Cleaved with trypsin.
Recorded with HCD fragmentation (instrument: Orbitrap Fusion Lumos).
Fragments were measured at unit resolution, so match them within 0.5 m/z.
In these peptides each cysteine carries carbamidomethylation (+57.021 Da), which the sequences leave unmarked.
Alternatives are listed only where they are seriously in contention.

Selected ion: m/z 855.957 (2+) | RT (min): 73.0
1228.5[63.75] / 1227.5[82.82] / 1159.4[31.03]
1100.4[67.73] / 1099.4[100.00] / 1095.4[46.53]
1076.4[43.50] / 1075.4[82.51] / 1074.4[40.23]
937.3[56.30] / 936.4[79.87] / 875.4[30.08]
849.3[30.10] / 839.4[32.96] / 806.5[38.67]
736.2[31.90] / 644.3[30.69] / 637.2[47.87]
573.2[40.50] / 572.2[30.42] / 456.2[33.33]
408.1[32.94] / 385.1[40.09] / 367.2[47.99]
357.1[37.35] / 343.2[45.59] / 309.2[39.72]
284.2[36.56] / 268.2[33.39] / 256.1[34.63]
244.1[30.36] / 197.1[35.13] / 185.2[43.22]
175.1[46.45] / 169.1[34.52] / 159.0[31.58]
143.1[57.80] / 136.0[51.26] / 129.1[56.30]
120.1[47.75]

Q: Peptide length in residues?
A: Residues: 15.

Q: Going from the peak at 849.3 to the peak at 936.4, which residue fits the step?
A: The separation is 87.1, consistent with serine (S) at residue mass 87.0.

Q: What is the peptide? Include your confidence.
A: VPSTVQYSIVFESVR, probability 99%

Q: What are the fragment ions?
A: 175.1 y1; 637.2 y5; 736.2 y6; 849.3 y7; 936.4 y8; 1099.4 y9; 1227.5 y10; 806.5 y14++; 197.1 b2; 284.2 b3; 385.1 b4; 1074.4 b10; 169.1 a2; 256.1 a3 or y2-H2O; 120.1 immonium F; 136.0 immonium Y; 937.3 y8 isotope; 1100.4 y9 isotope; 1228.5 y10 isotope

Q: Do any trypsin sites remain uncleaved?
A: The peptide contains none.

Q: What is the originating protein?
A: MAM and LDL-receptor class A domain-containing protein 1-like (A0A913XHN7), residues 5618 to 5632.

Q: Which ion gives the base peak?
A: That's y9 at m/z 1099.4, in other words the last 9 residues (YSIVFESVR), charge 1+.

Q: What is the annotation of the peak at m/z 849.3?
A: The m/z 849.3 peak is y7, meaning the last 7 residues (IVFESVR), charge 1+.